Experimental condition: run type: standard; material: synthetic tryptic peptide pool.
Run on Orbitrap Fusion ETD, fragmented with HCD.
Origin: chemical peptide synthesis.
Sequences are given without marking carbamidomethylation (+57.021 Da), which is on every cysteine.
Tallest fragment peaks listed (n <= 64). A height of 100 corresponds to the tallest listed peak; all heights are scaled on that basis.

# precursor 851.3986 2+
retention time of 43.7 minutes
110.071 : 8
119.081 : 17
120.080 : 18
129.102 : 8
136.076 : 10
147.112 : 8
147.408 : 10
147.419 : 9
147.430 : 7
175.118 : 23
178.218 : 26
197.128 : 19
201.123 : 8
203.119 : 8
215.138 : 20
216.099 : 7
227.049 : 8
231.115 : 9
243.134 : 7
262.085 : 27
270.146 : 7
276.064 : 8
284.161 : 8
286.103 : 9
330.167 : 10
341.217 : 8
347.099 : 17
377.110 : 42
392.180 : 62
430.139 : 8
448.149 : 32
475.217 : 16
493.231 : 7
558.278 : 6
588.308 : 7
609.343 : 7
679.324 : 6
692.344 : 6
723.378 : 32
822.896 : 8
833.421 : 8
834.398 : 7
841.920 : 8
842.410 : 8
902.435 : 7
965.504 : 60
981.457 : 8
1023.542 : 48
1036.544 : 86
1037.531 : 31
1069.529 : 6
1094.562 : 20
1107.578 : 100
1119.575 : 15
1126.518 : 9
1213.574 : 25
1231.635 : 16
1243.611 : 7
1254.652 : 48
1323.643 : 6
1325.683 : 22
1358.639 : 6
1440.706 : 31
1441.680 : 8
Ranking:
1. TCDAFAALENGYTLR (0.99)
Modified residues: only the fixed ones
Formula: C73H112N20O25S
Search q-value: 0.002
Observed mass: 1700.783 Da
Termini: one end was not made by the enzyme
Fragment ions: y10 at 1107.578, y9 at 1036.544, y8 at 965.504, y11 at 1254.652, b3 at 377.110, b4 at 448.149, y6 at 723.378, y13 at 1440.706, y9 iso1 at 1037.531, b2 at 262.085, y1 at 175.118, y12 at 1325.683, internal-TL at 215.138, internal-TL-H2O at 197.128, Imm-F at 120.080, internal-CDA at 347.099, Imm-Y at 136.076, b4-H2O at 430.139, internal-CD at 276.064, internal-LE at 243.134